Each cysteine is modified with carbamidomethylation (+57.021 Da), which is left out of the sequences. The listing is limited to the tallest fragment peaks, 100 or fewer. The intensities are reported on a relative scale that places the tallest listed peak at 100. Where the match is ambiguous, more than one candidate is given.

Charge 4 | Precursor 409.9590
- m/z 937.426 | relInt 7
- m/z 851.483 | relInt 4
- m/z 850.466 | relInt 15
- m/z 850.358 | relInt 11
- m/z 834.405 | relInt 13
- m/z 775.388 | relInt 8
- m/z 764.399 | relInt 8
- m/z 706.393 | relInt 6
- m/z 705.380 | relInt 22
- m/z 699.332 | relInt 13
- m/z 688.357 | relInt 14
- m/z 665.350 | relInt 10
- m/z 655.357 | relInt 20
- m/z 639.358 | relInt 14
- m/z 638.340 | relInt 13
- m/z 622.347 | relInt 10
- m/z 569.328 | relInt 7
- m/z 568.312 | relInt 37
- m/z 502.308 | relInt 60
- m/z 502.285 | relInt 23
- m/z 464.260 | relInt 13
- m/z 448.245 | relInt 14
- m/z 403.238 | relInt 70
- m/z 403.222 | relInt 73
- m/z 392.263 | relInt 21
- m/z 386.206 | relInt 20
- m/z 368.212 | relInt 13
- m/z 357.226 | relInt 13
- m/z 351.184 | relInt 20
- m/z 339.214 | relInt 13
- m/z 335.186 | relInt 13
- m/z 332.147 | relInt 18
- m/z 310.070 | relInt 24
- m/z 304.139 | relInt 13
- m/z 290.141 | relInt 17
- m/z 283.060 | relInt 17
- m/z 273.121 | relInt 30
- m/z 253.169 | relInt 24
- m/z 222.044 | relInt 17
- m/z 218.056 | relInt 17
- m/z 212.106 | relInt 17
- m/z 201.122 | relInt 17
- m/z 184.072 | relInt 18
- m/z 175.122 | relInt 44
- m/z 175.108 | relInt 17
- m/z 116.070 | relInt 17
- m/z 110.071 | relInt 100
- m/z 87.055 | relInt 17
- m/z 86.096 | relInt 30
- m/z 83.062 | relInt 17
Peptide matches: {"NNDSSIRPNHVLDR": "90%"}
PTMs: none; Chemical formula: C66H109N25O24; Neutral mass: 1635.807 Da
Annotated peaks:
- 86.096: imm. L/I
- 87.055: a1
- 110.071: imm. H
- 175.122: y1
- 212.106: int PN
- 273.121: y2-NH3
- 290.141: y2
- 339.214: int SIR-H2O
- 357.226: int SIR
- 386.206: y3-NH3
- 403.222: y3
- 502.308: y4
- 622.347: y5-NH3
- 638.340: y11-H2O^2+
- 639.358: y5
- 665.350: b12-H2O^2+
- 850.466: y7

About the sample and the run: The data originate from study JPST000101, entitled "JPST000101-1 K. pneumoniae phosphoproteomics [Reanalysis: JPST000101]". Sample origin: Klebsiella pneumoniae. Sample details: extract: phosphopeptide enrichment. Digested with trypsin. Analysis was carried out on TripleTOF 5600.